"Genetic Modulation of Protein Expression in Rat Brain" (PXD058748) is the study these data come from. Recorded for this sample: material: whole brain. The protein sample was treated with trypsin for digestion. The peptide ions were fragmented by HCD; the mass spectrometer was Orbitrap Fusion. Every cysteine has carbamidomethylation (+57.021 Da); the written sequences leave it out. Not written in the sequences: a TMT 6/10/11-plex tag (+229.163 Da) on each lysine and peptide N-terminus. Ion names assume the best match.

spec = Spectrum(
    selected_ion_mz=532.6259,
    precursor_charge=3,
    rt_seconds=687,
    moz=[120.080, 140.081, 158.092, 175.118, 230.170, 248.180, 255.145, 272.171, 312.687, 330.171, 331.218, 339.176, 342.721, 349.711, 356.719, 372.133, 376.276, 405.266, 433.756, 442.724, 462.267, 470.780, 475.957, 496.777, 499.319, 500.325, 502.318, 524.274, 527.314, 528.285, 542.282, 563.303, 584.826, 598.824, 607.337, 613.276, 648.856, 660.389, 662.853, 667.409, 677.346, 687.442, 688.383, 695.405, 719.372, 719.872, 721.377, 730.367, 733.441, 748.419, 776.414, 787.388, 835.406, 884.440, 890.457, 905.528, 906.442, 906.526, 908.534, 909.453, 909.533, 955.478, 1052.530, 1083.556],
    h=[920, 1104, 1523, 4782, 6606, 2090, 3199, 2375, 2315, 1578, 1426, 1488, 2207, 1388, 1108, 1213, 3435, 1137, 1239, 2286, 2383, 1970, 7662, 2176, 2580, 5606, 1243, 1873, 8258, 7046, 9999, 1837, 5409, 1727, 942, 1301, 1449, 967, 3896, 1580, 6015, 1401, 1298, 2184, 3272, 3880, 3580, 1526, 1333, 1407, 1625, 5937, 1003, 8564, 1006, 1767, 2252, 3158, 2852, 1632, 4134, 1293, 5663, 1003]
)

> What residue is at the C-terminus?
It is arginine (R).

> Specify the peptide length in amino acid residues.
13 amino acid residues.

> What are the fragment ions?
y1	175.12
y2	272.17
y6	730.37
y7	787.39
y8	884.44
y8++	442.72
y9	955.48
y10	1052.53
b5++	356.72
b7++	433.76
b8++	462.27
b9	1083.56
b9++	542.28
b10++	598.82
b11++	662.85
y1-NH3	158.09
y2-NH3	255.15
b3-NH3	527.31
b4-NH3++	312.69
b5-NH3	695.41
internal PGGC	372.13
internal PGGCIQ	613.28
whole tag	230.17

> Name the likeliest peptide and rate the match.
GTRPAPGGCIQPR
Probability correct: 99%

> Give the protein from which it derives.
Calcium/calmodulin-dependent protein kinase kinase 2 (Camkk2, O88831), residues 214 to 226.